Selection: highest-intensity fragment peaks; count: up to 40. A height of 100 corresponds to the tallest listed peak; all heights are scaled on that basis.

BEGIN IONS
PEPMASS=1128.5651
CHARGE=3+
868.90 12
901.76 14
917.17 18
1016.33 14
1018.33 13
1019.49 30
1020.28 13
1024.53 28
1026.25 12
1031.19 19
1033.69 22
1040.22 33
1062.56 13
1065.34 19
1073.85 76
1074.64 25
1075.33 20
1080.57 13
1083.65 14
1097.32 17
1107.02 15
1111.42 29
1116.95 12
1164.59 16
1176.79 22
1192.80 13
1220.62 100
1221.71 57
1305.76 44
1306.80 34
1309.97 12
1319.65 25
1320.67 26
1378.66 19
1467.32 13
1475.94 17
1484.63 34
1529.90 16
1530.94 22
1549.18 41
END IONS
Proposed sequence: TILHGLGGNDTLIGGTTNDTLVGGSGDDTLTGAGGR, possible
Observed mass: 3382.673 Da
Assignments: 1220.62 (y14), 1073.85 (b22-H2O²⁺), 1221.71 (y14 13C), 1305.76 (b13), 1484.63 (b31²⁺), 1306.80 (b13 13C), 1040.22 (y23²⁺), 1019.49 (y11), 1111.42 (b23²⁺), 1320.67 (y15 13C), 1319.65 (y15), 917.17 (b19-H2O²⁺), 1062.56 (b11-NH3), 1192.80 (b12), 868.90 (b18²⁺)

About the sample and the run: Organisms in this study: Bathymodiolus thermophilus and Bathymodiolus azoricus. Sample conditions: material: gill tissue. Digestion enzyme: trypsin. Fragments were measured at unit resolution, so match them within 0.5 m/z.